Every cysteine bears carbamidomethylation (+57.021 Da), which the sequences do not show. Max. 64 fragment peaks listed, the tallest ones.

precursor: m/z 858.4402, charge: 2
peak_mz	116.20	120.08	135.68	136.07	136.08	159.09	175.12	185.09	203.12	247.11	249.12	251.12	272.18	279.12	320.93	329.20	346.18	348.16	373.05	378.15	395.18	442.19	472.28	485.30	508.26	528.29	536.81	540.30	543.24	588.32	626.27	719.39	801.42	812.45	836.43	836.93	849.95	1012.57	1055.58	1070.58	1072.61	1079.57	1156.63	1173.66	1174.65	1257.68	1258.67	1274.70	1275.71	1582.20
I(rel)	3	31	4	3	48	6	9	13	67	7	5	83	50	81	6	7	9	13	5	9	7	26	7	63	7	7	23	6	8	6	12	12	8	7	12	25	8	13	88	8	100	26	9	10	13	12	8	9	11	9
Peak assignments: y1 = 175.12 | y2 = 272.18 | y4 = 485.30 | y9 = 1072.61 | y9²⁺ = 536.81 | y10 = 1173.66 | y11 = 1274.70 | y12²⁺ = 719.39 | b2 = 279.12 | b3 = 442.19 | b4 = 543.24 | y9-NH3 = 1055.58 | y9-NH3²⁺ = 528.29 | y10-NH3 = 1156.63 | y11-NH3 = 1257.68 | b5-H2O = 626.27 | a2 = 251.12 | internal FT = 249.12 | internal TPF = 346.18 | immonium F = 120.08 | immonium Y = 136.08 | y10 isotope = 1174.65 | y11 isotope = 1275.71
ID: FMYTTPFTLEGRPR (high, 99%)
Error: +9.2 ppm | Share of listed intensity explained: 71% | Protein: Dedicator of cytokinesis protein 8 (DOCK8, Q8NF50) | Position in protein: 1893-1906 | Species: Homo sapiens | Neutral mass: 1714.866 Da | Order not shown by the fragments: F1-M2, P6-E10, G11-R12

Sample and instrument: The sample was sourced from Homo sapiens. The digesting enzyme was trypsin. Fragmentation = HCD.